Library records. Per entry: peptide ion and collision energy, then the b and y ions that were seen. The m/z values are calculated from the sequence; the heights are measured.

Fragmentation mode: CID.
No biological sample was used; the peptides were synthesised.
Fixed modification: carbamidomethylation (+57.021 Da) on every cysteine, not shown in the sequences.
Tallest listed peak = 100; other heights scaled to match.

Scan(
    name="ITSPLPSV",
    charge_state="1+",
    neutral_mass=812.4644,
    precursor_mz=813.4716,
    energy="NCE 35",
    moz=[302.171,399.224,415.255,512.308,599.340,609.361,696.393,700.388],
    height=[49,6,3,100,32,4,15,2],
    ann=["y3","b4","y4","y5","y6","b6","b7","y7"]
)

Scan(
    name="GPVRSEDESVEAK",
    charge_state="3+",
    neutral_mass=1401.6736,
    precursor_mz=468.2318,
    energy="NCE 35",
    moz=[218.150,313.666,371.180,435.701,446.261,453.706,533.293,575.273,593.273,624.807,626.326,662.336,741.353,777.362],
    height=[17,17,25,33,58,8,50,33,17,100,25,17,8,17],
    ann=["y2","b6++","b7++","b8++","y4","y8++","y5","y10++","b11++","y11++","b6","y6","b7","y7"]
)

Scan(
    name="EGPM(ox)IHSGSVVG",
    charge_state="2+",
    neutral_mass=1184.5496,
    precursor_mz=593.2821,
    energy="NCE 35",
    moz=[175.108,274.176,413.182,431.159,456.698,500.250,505.262,506.232,528.761,544.244,555.766,642.321,681.302,755.405,768.334,825.356,912.388,1011.456],
    height=[8,1,9,1,3,17,5,48,3,3,100,9,6,4,1,2,3,20],
    ann=["y2","y3","b8++","b4","b9++","y10++","y6","b10++","y11++","b5","b11++","y7","b6","y8","b7","b8","b9","b10"]
)

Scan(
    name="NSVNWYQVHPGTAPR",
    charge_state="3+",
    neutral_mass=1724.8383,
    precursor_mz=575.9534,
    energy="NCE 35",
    moz=[202.082,299.669,301.151,368.198,415.194,417.733,481.762,563.294,564.765,598.331,601.273,656.333,713.355,762.889,764.336,806.405],
    height=[2,1,8,3,2,3,5,27,19,4,2,24,100,41,2,1],
    ann=["b2","y6++","b3","y7++","b4","y8++","y9++","y10++","b9++","y6","b5","y11++","y12++","y13++","b6","y14++"]
)

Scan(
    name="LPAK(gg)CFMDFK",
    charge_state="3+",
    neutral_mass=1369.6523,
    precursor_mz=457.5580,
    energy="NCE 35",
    moz=[147.113,211.144,262.663,270.628,282.181,294.181,342.679,344.162,409.208,416.213,424.177,481.733,524.319,539.246,540.249,545.246,580.765,612.781,629.291,684.350,687.317,831.418,847.348],
    height=[3,3,3,1,3,35,9,7,10,11,4,3,4,36,23,4,13,3,100,2,14,1,2],
    ann=["y1","b2","b4++","y4++","b3","y2","b5++","y5++","y3","b6++","y6++","b7++","b4","b8++","y4","y7++","y8++","b9++","y9++","b5","y5","b6","y6"]
)

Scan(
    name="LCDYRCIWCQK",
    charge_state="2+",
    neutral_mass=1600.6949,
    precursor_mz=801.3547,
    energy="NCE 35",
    moz=[274.122,275.171,367.686,389.149,435.202,525.752,552.212,584.257,607.284,621.281,664.797,708.313,728.302,734.365,744.813,868.344,894.396,981.428,1050.497,1167.507,1213.561,1327.538,1328.587,1455.597],
    height=[3,2,2,4,16,2,2,5,100,26,13,9,6,4,9,9,9,42,6,56,8,21,15,12],
    ann=["b2","y2","y5++","b3","y3","y7++","b4","b8++","y8++","y4","y9++","b5","b10++","y5","y10++","b6","y6","b7","y7","b8","y8","b9","y9","b10"]
)

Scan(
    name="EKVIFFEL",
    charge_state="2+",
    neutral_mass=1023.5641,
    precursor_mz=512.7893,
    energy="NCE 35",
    moz=[261.145,408.213,447.242,448.268,470.297,555.281,617.366,668.365,764.434,767.434,893.477],
    height=[18,32,100,36,18,41,9,9,14,5,27],
    ann=["y2","y3","b7++","y7++","b4","y4","b5","y5","b6","y6","b7"]
)

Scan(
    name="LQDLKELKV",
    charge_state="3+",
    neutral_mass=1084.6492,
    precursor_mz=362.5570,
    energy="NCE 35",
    moz=[118.086,242.150,244.658,246.181,299.682,308.705,357.177,365.247,420.745,422.761,470.261,484.792,486.790,488.308,598.356,616.403,727.398,729.487],
    height=[6,70,38,14,7,17,98,9,2,75,25,10,100,37,2,9,6,1],
    ann=["y1","b2","y4++","y2","b5++","y5++","b3","y6++","b7++","y7++","b4","b8++","y8++","y4","b5","y5","b6","y6"]
)

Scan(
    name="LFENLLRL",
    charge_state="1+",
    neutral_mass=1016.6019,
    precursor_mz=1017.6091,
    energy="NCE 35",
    moz=[390.202,401.287,504.245,514.371,617.329,628.414,730.413,757.457,886.515,904.525],
    height=[1,2,3,2,6,32,2,2,20,100],
    ann=["b3","y3","b4","y4","b5","y5","b6","y6","b7","y7"]
)